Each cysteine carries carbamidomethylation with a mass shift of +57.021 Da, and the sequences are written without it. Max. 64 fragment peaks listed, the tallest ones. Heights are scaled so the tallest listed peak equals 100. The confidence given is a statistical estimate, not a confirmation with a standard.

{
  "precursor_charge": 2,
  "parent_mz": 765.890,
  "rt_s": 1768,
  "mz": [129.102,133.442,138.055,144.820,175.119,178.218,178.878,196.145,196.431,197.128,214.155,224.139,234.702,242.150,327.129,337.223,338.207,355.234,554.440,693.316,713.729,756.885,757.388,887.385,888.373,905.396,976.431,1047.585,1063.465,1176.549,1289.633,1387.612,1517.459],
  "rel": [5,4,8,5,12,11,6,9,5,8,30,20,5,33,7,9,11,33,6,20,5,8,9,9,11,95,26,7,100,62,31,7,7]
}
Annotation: 175.119 y1 +R, 693.316 y6, 905.396 y8 +PD, 976.431 y9 +A, 1063.465 y10 +S, 1176.549 y11 +I, 1289.633 y12 +I, 242.150 b2 +QL, 355.234 b3 +I, 887.385 y8-18, 888.373 y8-17, 224.139 b2-18, 337.223 b3-18, 338.207 b3-17, 214.155 a2, 756.885 parent-18^2, 327.129 internal PDN, 757.388 parent-18^2 iso1
Putative IDs: {"QLIISAPDNSETSR": "99%"}
Modified residues: none | Formula: C63H107N19O25 | Bond coverage: 7 of 13 | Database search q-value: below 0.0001 | From protein: Glycoside hydrolase family 92 (Fjoh_2715, A5FGD4) | Species: Flavobacterium johnsoniae | Measured neutral mass: 1529.765 Da | Residues the ladder does not order: Q1-L2, P7-D8, N9-S13

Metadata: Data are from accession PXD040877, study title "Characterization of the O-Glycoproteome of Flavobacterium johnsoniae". The sample originates from Flavobacterium johnsoniae UW101. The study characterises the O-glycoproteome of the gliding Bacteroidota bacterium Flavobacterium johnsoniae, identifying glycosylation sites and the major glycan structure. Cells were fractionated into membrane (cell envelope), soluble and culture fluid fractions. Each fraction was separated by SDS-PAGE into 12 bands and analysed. Sample details: strain: UW101; extract: SDS-PAGE gel bands, trypsin digest. Protein cleavage by trypsin. Instrument of acquisition: Orbitrap Fusion Lumos.